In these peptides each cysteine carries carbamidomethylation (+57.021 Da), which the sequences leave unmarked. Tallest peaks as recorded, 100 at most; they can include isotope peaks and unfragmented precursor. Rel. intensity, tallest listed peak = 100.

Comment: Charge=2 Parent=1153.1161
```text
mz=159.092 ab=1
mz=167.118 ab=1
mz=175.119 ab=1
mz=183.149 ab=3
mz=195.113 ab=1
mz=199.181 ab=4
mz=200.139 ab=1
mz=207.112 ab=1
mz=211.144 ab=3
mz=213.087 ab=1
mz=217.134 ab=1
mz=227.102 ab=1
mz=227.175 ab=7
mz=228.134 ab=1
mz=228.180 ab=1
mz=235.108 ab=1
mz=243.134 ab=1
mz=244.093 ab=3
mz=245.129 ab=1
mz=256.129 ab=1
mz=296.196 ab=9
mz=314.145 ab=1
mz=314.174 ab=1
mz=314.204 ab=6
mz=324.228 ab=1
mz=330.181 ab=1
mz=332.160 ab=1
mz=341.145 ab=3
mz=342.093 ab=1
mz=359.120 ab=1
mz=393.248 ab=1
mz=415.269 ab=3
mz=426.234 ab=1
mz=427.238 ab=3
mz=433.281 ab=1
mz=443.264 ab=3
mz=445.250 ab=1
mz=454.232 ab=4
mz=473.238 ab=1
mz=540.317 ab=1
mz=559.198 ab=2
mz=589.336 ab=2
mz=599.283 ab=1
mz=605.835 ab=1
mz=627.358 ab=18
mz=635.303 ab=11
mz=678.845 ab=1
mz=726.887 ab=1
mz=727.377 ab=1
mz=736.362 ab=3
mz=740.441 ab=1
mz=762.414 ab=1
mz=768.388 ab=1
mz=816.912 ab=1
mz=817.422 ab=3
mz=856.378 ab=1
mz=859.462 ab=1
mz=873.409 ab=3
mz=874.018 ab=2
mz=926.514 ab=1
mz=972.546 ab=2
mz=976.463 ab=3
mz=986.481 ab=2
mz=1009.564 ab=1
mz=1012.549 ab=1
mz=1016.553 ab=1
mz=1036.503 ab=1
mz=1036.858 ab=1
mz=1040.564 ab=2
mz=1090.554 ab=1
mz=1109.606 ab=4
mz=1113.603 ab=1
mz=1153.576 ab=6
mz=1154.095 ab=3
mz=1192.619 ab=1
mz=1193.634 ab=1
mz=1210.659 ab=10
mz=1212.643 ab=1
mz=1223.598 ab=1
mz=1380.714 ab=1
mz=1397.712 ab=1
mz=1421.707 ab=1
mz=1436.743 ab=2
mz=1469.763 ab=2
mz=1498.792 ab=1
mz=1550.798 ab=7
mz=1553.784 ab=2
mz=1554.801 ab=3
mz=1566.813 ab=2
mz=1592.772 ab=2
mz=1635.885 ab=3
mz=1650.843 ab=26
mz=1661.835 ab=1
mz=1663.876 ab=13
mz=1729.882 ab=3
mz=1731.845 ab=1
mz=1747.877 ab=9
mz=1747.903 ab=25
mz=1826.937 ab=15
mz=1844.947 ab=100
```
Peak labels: [(635.30, "y5"), (736.36, "y6 +T"), (873.41, "y7 +H"), (986.48, "y8 +L"), (1553.78, "y14"), (1650.84, "y15 +P"), (1747.90, "y16 +P"), (1844.95, "y17 +P"), (227.18, "b2 +IL"), (314.20, "b3 +S"), (856.38, "y7-NH3"), (768.39, "y14-H2O^2"), (816.91, "y15-H2O^2"), (817.42, "y15-NH3^2"), (1729.88, "y16-H2O"), (1826.94, "y17-H2O"), (296.20, "b3-H2O"), (443.26, "b4-H2O"), (540.32, "b5-H2O"), (1090.55, "b11-NH3"), (199.18, "a2"), (167.12, "internal PP-CO"), (195.11, "internal PP"), (200.14, "internal NL-CO"), (207.11, "internal SF-CO"), (217.13, "internal FP-CO"), (227.10, "internal PE"), (228.13, "internal NL"), (235.11, "internal SF"), (244.09, "internal EN"), (245.13, "internal FP"), (332.16, "internal SFP"), (341.15, "internal PEN"), (228.18, "b2 13C"), (1554.80, "y14 13C")]
Best candidate: ILSFPPPPSNGLVLHTPENLY (0.99)
Mods: none
Elemental formula: C109H165N25O30
Matched intensity: 63%
Residues whose order the peaks leave open: P8-V13, P17-Y21

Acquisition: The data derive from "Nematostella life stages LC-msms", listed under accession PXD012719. Source species: Nematostella vectensis. Digested with trypsin. Acquisition was done on Q Exactive. Multiply charged fragments may be listed at their singly charged m/z, since the data were charge-deconvoluted.